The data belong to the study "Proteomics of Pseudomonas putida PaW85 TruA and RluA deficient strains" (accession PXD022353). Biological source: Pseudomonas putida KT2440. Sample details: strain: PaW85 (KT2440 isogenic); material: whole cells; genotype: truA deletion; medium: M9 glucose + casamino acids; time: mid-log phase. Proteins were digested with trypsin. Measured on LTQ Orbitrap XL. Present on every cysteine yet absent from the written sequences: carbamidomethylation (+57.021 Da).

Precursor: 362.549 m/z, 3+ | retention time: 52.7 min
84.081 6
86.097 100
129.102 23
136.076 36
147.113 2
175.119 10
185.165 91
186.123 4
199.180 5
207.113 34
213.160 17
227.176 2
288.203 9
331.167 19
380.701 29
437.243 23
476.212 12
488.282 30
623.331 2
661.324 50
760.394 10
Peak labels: y1 +R at 175.119, y4 +DGE at 476.212, y6 +GK at 661.324, y6 2+ at 331.167, y7 +V at 760.394, y7 2+ at 380.701, y8 2+ +L at 437.243, b2 +VI at 213.160, a2 at 185.165, int. GK at 186.123, int. IL-CO at 199.180, int. IL at 227.176, imm(K-NH3) at 84.081, imm(L/I) at 86.097
Leading candidate: VILVGKDGER
How sure: 0.99
Modifications: none | Theoretical neutral mass: 1084.6241 Da | Explained intensity: 73% | Bonds covered: 5 of 9 | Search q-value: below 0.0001 | Source protein: DUF4174 domain-containing protein (PP_2396, Q88K95) | Residues: 119-128 | Organism: Pseudomonas putida | Observed mass: 1084.625 Da